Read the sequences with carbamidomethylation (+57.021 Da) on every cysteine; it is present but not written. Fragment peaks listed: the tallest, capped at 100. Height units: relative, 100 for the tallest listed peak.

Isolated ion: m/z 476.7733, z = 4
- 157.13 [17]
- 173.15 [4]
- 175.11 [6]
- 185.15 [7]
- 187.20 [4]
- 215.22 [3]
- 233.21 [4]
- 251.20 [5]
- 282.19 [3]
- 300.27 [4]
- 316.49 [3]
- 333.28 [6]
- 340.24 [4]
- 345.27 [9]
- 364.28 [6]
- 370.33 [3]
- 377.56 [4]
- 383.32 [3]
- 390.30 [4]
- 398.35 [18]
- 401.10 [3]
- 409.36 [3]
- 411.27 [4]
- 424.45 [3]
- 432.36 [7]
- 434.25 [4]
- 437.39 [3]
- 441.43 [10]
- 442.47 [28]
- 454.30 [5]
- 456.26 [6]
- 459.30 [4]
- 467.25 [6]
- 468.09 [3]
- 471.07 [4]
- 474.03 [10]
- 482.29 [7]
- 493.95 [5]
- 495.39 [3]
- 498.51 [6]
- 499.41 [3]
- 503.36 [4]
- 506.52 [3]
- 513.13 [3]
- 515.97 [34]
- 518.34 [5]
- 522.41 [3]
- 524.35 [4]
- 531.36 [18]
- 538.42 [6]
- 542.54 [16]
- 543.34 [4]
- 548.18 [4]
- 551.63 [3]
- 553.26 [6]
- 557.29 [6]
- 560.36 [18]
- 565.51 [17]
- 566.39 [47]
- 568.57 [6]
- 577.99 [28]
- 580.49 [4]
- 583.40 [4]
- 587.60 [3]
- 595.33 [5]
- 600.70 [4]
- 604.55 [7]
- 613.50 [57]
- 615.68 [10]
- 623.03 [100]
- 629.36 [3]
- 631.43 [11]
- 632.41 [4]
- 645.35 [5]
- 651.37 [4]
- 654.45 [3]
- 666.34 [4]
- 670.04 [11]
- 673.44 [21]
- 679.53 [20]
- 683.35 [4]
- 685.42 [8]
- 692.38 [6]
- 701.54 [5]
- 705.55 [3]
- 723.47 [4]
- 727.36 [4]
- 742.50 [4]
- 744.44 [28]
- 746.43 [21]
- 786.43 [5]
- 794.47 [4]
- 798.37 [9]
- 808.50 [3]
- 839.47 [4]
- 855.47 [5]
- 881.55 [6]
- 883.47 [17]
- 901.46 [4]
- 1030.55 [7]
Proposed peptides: {"KAVVPAIAASDHALGAVASR": "99%"}
Formula: C83H142N26O25
Monoisotopic mass: 1903.0639 Da
Share of listed intensity explained: 35%
Backbone bonds with an ion: 13 of 19
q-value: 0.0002
Precursor neutral mass: 1903.064 Da
Order not shown by the fragments: K1-V4, S10-D11, G15-A16, A18-S19
Peak identities: 157.13 -> y1-H2O | 175.11 -> y1 | 282.19 -> b3-NH3 | 333.28 -> y3 | 398.35 -> b4 | 432.36 -> y4 | 441.43 -> y9++ | 495.39 -> b5 | 542.54 -> y11++ | 560.36 -> y6 | 566.39 -> b6 | 577.99 -> y12++ | 613.50 -> y13++ | 670.04 -> y14++ | 673.44 -> y7 | 679.53 -> b7 | 744.44 -> y8 | 881.55 -> y9

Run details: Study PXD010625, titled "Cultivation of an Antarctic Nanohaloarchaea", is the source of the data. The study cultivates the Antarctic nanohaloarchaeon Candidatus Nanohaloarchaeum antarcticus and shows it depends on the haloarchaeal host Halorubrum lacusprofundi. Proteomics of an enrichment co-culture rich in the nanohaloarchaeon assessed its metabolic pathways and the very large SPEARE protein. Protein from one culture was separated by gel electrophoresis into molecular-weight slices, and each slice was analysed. Peptides were produced with trypsin as the protease. Instrument: Orbitrap Fusion Lumos. Fragments were measured at unit resolution, so match them within 0.5 m/z.